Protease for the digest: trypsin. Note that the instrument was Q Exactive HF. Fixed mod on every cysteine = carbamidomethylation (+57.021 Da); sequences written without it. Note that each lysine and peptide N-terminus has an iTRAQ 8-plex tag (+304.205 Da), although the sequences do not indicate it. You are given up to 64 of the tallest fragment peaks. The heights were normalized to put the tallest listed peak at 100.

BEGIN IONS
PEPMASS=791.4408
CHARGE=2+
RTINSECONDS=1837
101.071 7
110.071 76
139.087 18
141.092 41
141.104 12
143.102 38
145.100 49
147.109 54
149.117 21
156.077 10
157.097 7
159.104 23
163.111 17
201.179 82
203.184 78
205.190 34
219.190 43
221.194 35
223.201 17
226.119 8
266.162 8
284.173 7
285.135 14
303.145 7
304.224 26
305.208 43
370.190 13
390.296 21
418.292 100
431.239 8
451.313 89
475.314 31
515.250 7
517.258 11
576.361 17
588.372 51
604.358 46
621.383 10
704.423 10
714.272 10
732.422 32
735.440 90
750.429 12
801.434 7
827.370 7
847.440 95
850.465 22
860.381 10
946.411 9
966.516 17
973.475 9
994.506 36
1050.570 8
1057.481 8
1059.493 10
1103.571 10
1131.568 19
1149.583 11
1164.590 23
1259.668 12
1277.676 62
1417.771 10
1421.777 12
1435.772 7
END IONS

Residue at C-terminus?
Lysine, symbol K.

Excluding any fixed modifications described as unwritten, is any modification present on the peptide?
Yes, it is modified: deamidation on N5.

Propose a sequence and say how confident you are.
{"LGEQN(+0.98)FHK": "near certain"}

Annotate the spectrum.
101.071 (Imm-Q) | 110.071 (Imm-H) | 285.135 (int(FH)) | 305.208 (cleaved tag) | 390.296 (a1) | 418.292 (b1) | 451.313 (y1) | 475.314 (b2) | 576.361 (a3) | 588.372 (y2) | 604.358 (b3) | 704.423 (a4) | 732.422 (b4) | 735.440 (y3) | 847.440 (b5) | 850.465 (y4) | 966.516 (a6) | 994.506 (b6) | 1103.571 (a7) | 1131.568 (b7) | 1164.590 (y7)

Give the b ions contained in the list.
b1, b2, b3, b4, b5, b6 and b7.

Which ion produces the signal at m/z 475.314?
That's b2 at m/z 475.314, in other words the first 2 residues (LG), charge 1+.

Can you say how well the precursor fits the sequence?
Error -6.4 ppm vs. calculated m/z 791.4459.